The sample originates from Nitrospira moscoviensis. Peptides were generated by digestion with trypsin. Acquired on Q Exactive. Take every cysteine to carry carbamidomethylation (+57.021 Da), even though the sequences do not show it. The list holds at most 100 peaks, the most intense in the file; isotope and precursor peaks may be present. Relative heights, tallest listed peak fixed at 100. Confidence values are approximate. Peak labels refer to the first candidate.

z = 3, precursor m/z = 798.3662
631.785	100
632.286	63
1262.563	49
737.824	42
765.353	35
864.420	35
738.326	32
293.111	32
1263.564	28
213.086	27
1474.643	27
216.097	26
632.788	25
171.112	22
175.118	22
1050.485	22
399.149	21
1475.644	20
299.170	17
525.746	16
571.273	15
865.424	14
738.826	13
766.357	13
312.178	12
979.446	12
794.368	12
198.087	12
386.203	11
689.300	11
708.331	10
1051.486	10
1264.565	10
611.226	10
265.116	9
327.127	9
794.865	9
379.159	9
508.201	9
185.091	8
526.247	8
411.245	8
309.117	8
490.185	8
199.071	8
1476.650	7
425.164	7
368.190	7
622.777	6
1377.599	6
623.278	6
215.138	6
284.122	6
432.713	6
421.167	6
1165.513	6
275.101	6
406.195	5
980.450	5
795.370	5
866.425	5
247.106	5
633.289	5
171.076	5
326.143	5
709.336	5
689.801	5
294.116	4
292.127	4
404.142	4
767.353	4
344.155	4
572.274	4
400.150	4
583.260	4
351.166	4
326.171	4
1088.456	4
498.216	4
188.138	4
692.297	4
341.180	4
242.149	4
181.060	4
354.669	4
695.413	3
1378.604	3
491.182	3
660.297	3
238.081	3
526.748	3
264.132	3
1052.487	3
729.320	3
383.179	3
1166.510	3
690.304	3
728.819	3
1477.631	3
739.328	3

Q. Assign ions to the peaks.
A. 175.118 -> y1 +R | 312.178 -> y2 +H | 411.245 -> y3 +V | 571.273 -> y4 +C | 708.331 -> y5 +H | 354.669 -> y5^2 | 765.353 -> y6 +G | 383.179 -> y6^2 | 864.420 -> y7 +V | 432.713 -> y7^2 | 979.446 -> y8 +D | 1050.485 -> y9 +A | 525.746 -> y9^2 | 1165.513 -> y10 +D | 583.260 -> y10^2 | 1262.563 -> y11 +P | 631.785 -> y11^2 | 1377.599 -> y12 +D | 689.300 -> y12^2 | 1474.643 -> y13 +P | 737.824 -> y13^2 | 794.368 -> y14^2 +L | 171.112 -> b2 +GL | 299.170 -> b3 +Q | 386.203 -> b4 +S | 622.777 -> y11-H2O^2 | 728.819 -> y13-H2O^2 | 368.190 -> b4-H2O | 660.297 -> b6-NH3 | 185.091 -> internal PD-CO | 198.087 -> internal QS-H2O | 213.086 -> internal PD | 216.097 -> internal QS | 242.149 -> internal LQ | 264.132 -> internal QY-CO | 265.116 -> internal YE-CO | 275.101 -> internal YE-H2O | 284.122 -> internal PDA | 292.127 -> internal QY | 293.111 -> internal YE | 326.143 -> internal QSQ-H2O | 326.171 -> internal LPD | 344.155 -> internal QSQ | 379.159 -> internal SQY | 399.149 -> internal DPDA | 406.195 -> internal YEL | 421.167 -> internal QYE | 425.164 -> internal PDPD | 498.216 -> internal PDADV | 508.201 -> internal SQYE | 611.226 -> internal PDPDAD | 294.116 -> internal YE isotope | 400.150 -> internal DPDA isotope | 526.247 -> y9^2 isotope | 526.748 -> y9^2 2nd isotope | 572.274 -> y4 isotope | 623.278 -> y11-H2O^2 isotope | 632.286 -> y11^2 isotope | 632.788 -> y11^2 2nd isotope | 633.289 -> y11^2 3rd isotope | 689.801 -> y12^2 isotope | 690.304 -> y12^2 2nd isotope | 709.336 -> y5 isotope | 729.320 -> y13-H2O^2 isotope | 738.326 -> y13^2 isotope | 738.826 -> y13^2 2nd isotope | 739.328 -> y13^2 3rd isotope | 766.357 -> y6 isotope | 794.865 -> y14^2 isotope | 795.370 -> y14^2 2nd isotope | 865.424 -> y7 isotope | 866.425 -> y7 2nd isotope | 980.450 -> y8 isotope | 1051.486 -> y9 isotope | 1052.487 -> y9 2nd isotope | 1166.510 -> y10 isotope | 1263.564 -> y11 isotope | 1264.565 -> y11 2nd isotope | 1378.604 -> y12 isotope | 1475.644 -> y13 isotope | 1476.650 -> y13 2nd isotope

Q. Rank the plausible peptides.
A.
1) GLQSQYELPDPDADVGHCVHR (confidence 99%)

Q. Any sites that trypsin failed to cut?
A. No.

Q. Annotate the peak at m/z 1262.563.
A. m/z 1262.563 represents y11, namely the last 11 residues (PDADVGHCVHR), charge 1+.

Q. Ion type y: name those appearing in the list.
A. y1, y2, y3, y4, y5, y6, y7, y8, y9, y10, y11, y12, y13 and y14.